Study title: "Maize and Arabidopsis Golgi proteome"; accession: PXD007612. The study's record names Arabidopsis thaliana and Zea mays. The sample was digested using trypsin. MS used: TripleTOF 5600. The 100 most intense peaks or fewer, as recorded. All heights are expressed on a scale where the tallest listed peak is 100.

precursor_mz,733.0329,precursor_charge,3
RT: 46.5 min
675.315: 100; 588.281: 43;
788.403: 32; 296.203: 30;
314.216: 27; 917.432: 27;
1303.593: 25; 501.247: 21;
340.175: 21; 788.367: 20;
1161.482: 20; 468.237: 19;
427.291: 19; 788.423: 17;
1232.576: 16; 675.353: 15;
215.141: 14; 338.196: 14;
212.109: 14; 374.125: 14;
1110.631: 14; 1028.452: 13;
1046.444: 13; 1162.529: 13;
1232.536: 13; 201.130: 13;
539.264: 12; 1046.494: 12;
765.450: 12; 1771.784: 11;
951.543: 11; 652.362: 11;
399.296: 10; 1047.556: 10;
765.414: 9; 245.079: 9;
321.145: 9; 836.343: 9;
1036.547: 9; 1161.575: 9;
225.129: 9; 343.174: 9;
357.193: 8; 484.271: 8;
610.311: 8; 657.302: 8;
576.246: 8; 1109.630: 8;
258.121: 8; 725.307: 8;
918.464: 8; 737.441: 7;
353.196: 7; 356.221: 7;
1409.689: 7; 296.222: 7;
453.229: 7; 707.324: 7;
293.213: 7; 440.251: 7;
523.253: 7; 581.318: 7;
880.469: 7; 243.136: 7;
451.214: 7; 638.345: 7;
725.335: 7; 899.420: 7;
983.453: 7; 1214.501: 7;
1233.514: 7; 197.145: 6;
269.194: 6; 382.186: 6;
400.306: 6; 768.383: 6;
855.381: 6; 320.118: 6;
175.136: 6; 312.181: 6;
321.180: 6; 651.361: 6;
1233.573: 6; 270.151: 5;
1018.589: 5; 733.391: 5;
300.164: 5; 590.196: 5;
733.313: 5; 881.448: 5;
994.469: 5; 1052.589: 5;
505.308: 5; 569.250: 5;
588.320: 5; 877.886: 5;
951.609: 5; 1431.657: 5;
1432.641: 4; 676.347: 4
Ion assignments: 201.130 = b2, 245.079 = int DE, 296.203 = b3-H2O, 314.216 = b3, 321.145 = y2-NH3, 338.196 = y2, 374.125 = int DEE, 399.296 = a4, 427.291 = b4, 501.247 = y3, 539.264 = int PNQQA, 588.281 = y4, 657.302 = y5-H2O, 675.315 = y5, 707.324 = y12-H2O++, 788.403 = y6, 899.420 = y7-H2O, 917.432 = y7, 1018.589 = b10-H2O, 1028.452 = y8-H2O, 1036.547 = b10, 1046.494 = y8, 1161.482 = y9, 1214.501 = y10-H2O, 1232.536 = y10, 1303.593 = y11, 1409.689 = b13, 1431.657 = y12, 1432.641 = y12 iso1
What it could be:
1. LSLLPNQQAADEELSSYYR - very high, 99%
PTMs: none
Matched intensity: 47%
Observed mass: 2196.077 Da
Residues the ladder does not order: L1-S2, P5-Q7, Y18-R19
Likely co-fragmented peptide: ELLGTSVIFTGVTK (2+), giving 243.136 = b2, 356.221 = b3, 505.308 = y5, 652.362 = y6, 765.450 = y7, 1109.630 = y11